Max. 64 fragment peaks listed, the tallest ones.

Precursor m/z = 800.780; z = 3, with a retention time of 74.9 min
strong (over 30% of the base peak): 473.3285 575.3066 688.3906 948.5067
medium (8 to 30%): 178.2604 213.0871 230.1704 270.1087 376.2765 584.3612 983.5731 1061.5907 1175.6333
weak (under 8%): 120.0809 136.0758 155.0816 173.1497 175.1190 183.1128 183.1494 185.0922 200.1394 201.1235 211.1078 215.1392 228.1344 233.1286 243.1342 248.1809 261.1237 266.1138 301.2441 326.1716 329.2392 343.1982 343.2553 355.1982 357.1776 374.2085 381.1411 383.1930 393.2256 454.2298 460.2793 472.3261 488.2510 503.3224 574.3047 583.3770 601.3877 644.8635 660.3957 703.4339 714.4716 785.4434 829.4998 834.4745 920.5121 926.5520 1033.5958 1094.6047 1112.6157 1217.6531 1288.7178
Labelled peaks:
376.2765 → y1 +K[TMT6plex]
473.3285 → y2 +P
601.3877 → y3 +Q
714.4716 → y4 +L
829.4998 → y5 +D
926.5520 → y6 +P
983.5731 → y7 +G
1112.6157 → y8 +E
329.2392 → b1 +[TMT6plex]-V
460.2793 → b2 +M
575.3066 → b3 +D
688.3906 → b4 +I
785.4434 → b5 +P
948.5067 → b6 +Y
1061.5907 → b7 +L
1175.6333 → b8 +N
1288.7178 → b9 +L
583.3770 → y3-18
584.3612 → y3-17
1094.6047 → y8-18
301.2441 → a1
660.3957 → a4
920.5121 → a6
1033.5958 → a7
155.0816 → GP internal
185.0922 → PD-28 internal
200.1394 → LN-28 internal
213.0871 → PD internal
215.1392 → LE-28 internal
228.1344 → LN internal
233.1286 → PY-28 internal
243.1342 → LE internal
261.1237 → PY internal
270.1087 → GPD internal
326.1716 → DIP internal
357.1776 → NLE internal
374.2085 → IPY internal
383.1930 → GPDL internal
454.2298 → PDLQ internal
488.2510 → PYLN internal
136.0758 → imm Y
230.1704 → intact tag
Best hit: [TMT6plex]-VMDIPYLNLEGPDLQPK[TMT6plex] (99%)
Mods: a TMT 6/10/11-plex tag on the N-terminus and a TMT 6/10/11-plex tag on K17; Theoretical neutral mass: 2399.3176 Da; Explained intensity: 88%; Bonds covered: 16 of 16; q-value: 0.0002; From protein: Poly(A)-specific ribonuclease PARN (Parn, A0A9J7GF52); Location: 420-436; Taxon: Cricetulus griseus; Observed mass: 2399.318 Da; Order not shown by the fragments: none

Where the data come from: The sample material stems from Cricetulus griseus. Sample details: tmt channels: CHO-K1-IgG cells, CHL-YN-IgG cells, lung tissue (triplicates); fraction: 12. The protein sample was treated with trypsin for digestion. Fragmentation was carried out by HCD, with Orbitrap Fusion Lumos as the instrument.